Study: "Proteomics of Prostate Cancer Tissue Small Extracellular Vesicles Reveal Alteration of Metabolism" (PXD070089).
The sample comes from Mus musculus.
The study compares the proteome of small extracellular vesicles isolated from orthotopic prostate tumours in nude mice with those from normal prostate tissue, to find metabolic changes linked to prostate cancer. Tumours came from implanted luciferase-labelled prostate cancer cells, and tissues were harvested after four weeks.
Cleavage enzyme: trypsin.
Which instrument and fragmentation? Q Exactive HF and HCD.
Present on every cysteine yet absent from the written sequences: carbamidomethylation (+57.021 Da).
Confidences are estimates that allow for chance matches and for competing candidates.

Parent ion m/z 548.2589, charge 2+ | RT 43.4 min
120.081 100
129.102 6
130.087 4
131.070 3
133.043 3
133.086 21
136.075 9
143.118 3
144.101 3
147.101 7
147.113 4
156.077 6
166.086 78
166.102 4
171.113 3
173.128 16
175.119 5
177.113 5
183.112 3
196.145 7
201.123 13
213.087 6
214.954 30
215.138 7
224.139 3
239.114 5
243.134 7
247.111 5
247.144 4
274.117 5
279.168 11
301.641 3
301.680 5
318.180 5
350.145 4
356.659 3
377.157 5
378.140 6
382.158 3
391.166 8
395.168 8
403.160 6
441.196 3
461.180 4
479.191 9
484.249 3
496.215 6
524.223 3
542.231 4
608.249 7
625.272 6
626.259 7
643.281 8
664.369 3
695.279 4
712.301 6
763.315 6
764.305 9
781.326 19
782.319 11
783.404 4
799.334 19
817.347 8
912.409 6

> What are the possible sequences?
1) QEHTFSSLF 0.99

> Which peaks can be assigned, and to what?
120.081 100 imm F
129.102 6 none
130.087 4 none
131.070 3 none
133.043 3 none
133.086 21 none
136.075 9 none
143.118 3 none
144.101 3 none
147.101 7 none
147.113 4 none
156.077 6 none
166.086 78 y1
166.102 4 none
171.113 3 none
173.128 16 internal SL-CO
175.119 5 none
177.113 5 none
183.112 3 internal SL-H2O
196.145 7 none
201.123 13 internal SL
213.087 6 none
214.954 30 none
215.138 7 none
224.139 3 none
239.114 5 internal HT
243.134 7 none
247.111 5 none
247.144 4 none
274.117 5 none
279.168 11 y2
301.641 3 none
301.680 5 none
318.180 5 none
350.145 4 none
356.659 3 b6-H2O 2+
377.157 5 b3-H2O
378.140 6 b3-NH3
382.158 3 none
391.166 8 none
395.168 8 b3
403.160 6 none
441.196 3 none
461.180 4 none
479.191 9 b4-NH3
484.249 3 none
496.215 6 b4
524.223 3 none
542.231 4 none
608.249 7 none
625.272 6 b5-H2O
626.259 7 b5-NH3
643.281 8 b5
664.369 3 none
695.279 4 none
712.301 6 b6-H2O
763.315 6 none
764.305 9 none
781.326 19 none
782.319 11 none
783.404 4 none
799.334 19 b7-H2O
817.347 8 b7
912.409 6 none

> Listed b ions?
b3, b4, b5 and b7.

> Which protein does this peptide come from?
Murinoglobulin-1 (Mug1, P28665), residues 914 to 922.

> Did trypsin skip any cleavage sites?
None.